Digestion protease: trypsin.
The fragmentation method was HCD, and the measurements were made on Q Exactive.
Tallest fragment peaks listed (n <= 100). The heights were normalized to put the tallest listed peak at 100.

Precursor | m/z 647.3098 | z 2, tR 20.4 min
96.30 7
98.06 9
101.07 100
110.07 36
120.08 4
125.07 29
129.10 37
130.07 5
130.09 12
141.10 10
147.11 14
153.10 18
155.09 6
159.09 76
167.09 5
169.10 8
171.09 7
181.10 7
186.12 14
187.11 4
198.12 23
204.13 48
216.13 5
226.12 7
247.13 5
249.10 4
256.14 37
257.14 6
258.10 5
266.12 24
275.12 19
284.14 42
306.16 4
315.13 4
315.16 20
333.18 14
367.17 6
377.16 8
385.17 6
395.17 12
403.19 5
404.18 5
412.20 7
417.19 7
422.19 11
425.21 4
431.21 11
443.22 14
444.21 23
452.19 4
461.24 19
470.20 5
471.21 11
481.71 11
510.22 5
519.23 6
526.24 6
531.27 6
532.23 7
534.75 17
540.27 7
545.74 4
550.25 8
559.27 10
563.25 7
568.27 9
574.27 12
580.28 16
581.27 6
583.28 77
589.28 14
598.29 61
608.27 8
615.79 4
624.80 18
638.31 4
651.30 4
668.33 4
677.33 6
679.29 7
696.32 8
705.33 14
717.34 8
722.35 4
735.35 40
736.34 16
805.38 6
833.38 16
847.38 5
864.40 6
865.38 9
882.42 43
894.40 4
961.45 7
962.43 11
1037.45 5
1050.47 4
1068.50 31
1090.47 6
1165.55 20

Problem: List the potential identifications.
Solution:
1) [+57.0215]-APWFHHQEGK, fairly high

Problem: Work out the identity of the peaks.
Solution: 101.07 = a1; 110.07 = immonium H; 120.08 = immonium F; 129.10 = y1-H2O; 130.09 = y1-NH3; 147.11 = y1; 159.09 = immonium W; 186.12 = y2-H2O; 187.11 = y2-NH3; 198.12 = a2; 204.13 = y2; 226.12 = b2; 247.13 = int HH-CO; 256.14 = int PW-CO; 266.12 = int HQ; 275.12 = int HH; 284.14 = int PW; 315.13 = int QEG; 315.16 = y3-H2O; 333.18 = y3; 377.16 = int HQE-H2O; 395.17 = int HQE; 412.20 = b3; 417.19 = b6++; 422.19 = int FHH; 431.21 = int PWF; 443.22 = y4-H2O; 444.21 = y4-NH3; 452.19 = int HQEG; 461.24 = y4; 471.21 = int WFH; 526.24 = y8-NH3++; 531.27 = a4; 532.23 = int HHQE; 534.75 = y8++; 545.74 = b8++; 550.25 = int FHHQ; 559.27 = b4; 568.27 = int PWFH; 574.27 = y9-H2O++; 580.28 = y5-H2O; 581.27 = y5-NH3; 583.28 = y9++; 598.29 = y5; 608.27 = int WFHH; 638.31 = p-H2O++; 668.33 = a5; 696.32 = b5; 705.33 = int PWFHH; 717.34 = y6-H2O; 735.35 = y6; 805.38 = a6; 833.38 = b6; 864.40 = y7-H2O; 882.42 = y7; 1068.50 = y8; 1165.55 = y9

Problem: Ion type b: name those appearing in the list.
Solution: b2, b3, b4, b5, b6 and b8.

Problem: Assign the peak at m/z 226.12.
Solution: The peak at m/z 226.12 comes from b2, that is, the first 2 residues (AP), charge 1+.